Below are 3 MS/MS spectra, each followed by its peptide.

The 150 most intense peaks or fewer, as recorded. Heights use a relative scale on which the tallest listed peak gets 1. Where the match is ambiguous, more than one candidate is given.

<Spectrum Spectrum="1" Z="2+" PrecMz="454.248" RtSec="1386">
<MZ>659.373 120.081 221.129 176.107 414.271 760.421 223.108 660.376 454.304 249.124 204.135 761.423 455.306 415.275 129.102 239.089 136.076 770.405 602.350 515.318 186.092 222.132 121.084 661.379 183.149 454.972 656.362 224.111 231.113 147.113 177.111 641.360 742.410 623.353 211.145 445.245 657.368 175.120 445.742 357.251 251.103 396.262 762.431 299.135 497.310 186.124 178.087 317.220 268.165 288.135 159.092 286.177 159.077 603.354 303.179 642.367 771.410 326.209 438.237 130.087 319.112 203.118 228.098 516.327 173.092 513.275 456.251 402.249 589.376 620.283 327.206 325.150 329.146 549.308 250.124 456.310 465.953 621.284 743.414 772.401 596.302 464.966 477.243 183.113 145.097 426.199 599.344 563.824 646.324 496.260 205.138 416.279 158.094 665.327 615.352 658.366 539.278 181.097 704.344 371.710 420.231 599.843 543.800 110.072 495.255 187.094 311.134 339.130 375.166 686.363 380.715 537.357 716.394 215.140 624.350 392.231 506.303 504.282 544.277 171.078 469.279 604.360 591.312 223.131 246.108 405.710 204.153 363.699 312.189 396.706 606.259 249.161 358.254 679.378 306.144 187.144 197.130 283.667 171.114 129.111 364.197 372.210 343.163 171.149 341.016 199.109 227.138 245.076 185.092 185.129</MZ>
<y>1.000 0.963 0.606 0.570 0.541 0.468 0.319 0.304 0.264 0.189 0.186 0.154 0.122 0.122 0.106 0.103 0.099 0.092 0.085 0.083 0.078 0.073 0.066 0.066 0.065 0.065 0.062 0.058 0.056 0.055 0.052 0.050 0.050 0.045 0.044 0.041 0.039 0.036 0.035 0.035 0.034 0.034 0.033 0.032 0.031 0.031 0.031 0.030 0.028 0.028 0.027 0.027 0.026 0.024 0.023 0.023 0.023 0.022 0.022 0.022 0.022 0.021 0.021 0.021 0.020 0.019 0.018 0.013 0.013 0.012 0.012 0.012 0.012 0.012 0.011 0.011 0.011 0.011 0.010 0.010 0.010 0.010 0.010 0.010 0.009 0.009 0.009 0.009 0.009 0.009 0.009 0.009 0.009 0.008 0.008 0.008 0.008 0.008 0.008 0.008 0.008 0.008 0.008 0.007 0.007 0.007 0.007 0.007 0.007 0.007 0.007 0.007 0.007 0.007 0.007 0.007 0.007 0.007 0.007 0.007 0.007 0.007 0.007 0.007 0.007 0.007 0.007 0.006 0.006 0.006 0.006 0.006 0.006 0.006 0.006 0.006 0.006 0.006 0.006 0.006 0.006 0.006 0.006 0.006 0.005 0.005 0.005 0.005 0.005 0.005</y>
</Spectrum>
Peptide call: FTGSTPIGK
Confidence in the match: very high
Calculated monoisotopic mass: 906.4811 Da
Marked peaks: 659.373 y7 | 120.081 F immonium | 221.129 a2 | 414.271 y4 | 760.421 y8 | 660.376 y7 iso1 | 249.124 b2 | 204.135 y2 | 761.423 y8 iso1 | 415.275 y4 iso1 | 129.102 y1-18 | 602.350 y6 | 515.318 y5 | 222.132 a2 iso1 | 121.084 F immonium iso1 | 661.379 y7 iso2 | 183.149 internal PI-28 | 231.113 b2-18 | 147.113 y1 | 641.360 y7-18 | 742.410 y8-18 | 211.145 internal PI | 445.245 parent-18(2+) | 396.262 y4-18 | 762.431 y8 iso2 | 497.310 y5-18 | 186.124 y2-18 | 317.220 y3 | 268.165 internal PIG | 288.135 b3-18 | 159.077 internal TG | 603.354 y6 iso1 | 642.367 y7-18 iso1 | 130.087 y1-17 | 228.098 internal TGS-18 | 250.124 b2 iso1 | 743.414 y8-18 iso1 | 205.138 y2 iso1 | 416.279 y4 iso2 | 181.097 internal TP-18 | 371.710 y8-18(2+) | 375.166 b4-18 | 380.715 y8(2+) | 604.360 y6 iso2 | 246.108 internal TGS | 312.189 internal TPI | 249.161 y5-18(2+) | 306.144 b3 | 171.114 internal IG | 372.210 y8-18(2+) iso1 | 343.163 internal GSTP | 199.109 internal TP

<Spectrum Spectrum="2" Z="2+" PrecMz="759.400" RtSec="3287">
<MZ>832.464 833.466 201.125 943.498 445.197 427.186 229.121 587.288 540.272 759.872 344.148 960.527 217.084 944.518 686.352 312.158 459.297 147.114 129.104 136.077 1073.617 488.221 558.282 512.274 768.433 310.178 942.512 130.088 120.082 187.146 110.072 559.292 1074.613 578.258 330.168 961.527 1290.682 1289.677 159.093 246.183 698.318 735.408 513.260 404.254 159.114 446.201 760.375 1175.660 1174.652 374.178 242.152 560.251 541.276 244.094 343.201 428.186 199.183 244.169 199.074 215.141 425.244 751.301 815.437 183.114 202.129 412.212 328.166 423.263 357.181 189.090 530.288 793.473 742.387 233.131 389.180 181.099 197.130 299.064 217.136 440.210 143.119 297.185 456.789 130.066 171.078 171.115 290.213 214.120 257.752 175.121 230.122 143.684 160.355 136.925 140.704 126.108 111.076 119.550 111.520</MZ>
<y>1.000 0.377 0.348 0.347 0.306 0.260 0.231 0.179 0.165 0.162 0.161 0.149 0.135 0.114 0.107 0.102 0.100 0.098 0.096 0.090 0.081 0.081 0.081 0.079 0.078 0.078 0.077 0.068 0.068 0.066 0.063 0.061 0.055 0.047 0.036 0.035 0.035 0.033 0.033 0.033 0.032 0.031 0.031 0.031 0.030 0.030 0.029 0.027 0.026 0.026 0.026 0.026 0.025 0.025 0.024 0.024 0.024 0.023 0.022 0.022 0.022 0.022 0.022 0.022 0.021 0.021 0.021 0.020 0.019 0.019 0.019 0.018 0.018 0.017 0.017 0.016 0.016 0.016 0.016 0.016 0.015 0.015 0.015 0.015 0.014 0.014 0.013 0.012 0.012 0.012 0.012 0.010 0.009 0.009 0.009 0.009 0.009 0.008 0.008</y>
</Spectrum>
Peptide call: DLDTLQPFENVVK
Confidence in the match: very high
Calculated monoisotopic mass: 1516.7773 Da
Marked peaks: 832.464 y7 | 833.466 y7 iso1 | 201.125 a2 | 943.498 y8-17 | 445.197 b4 | 427.186 b4-18 | 229.121 b2 | 587.288 internal PFENV | 540.272 b5-18 | 344.148 b3 | 960.527 y8 | 217.084 internal DT | 686.352 internal PFENVV | 312.158 internal LDT-18 | 459.297 y4 | 147.114 y1 | 129.104 y1-18 | 1073.617 y9 | 488.221 internal PFEN | 558.282 b5 | 942.512 y8-18 | 130.088 y1-17 | 120.082 F immonium | 187.146 internal TL-28 | 1074.613 y9 iso1 | 330.168 internal LDT | 961.527 y8 iso1 | 1290.682 y11 iso1 | 1289.677 y11 | 246.183 y2 | 735.408 y6 | 446.201 b4 iso1 | 1175.660 y10 iso1 | 1174.652 y10 | 242.152 internal LQ | 541.276 b5-18 iso1 | 244.094 internal EN | 343.201 internal TLQ | 428.186 b4-18 iso1 | 199.074 internal DT-18 | 215.141 internal TL | 815.437 y7-17 | 202.129 a2 iso1 | 189.090 internal DT-28 | 530.288 a5 | 197.130 internal TL-18 | 214.120 internal NV | 230.122 b2 iso1

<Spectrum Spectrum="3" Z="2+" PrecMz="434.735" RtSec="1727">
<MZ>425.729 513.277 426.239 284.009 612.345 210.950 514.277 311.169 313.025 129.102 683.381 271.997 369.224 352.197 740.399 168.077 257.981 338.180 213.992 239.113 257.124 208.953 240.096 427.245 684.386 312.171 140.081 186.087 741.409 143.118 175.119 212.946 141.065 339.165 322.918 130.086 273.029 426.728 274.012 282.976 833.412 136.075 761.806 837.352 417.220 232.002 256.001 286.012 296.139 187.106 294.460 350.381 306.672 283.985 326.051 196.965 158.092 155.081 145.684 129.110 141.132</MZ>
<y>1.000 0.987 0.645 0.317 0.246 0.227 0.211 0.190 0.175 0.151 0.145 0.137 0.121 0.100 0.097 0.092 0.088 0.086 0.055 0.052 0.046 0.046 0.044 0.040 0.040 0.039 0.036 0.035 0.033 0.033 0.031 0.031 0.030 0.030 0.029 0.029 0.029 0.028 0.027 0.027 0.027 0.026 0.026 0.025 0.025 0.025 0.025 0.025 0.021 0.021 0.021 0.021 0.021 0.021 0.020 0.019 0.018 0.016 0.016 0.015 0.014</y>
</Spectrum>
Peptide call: QGAVSGPPR
Confidence in the match: very high
Calculated monoisotopic mass: 867.4563 Da
Marked peaks: 425.729 parent-18(2+) | 513.277 y5 | 426.239 y4 | 612.345 y6 | 514.277 y5 iso1 | 683.381 y7 | 369.224 y3 | 352.197 y3-17 | 740.399 y8 | 168.077 b2-18 | 338.180 b4-18 | 239.113 b3-18 | 257.124 b3 | 240.096 b3-17 | 427.245 y4 iso1 | 684.386 y7 iso1 | 186.087 b2 | 741.409 y8 iso1 | 175.119 y1 | 339.165 b4-17 | 187.106 internal VS | 306.672 y6(2+) | 158.092 a2 | 155.081 internal GP

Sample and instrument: Material from Homo sapiens was analysed. Precursor fragmentation: HCD.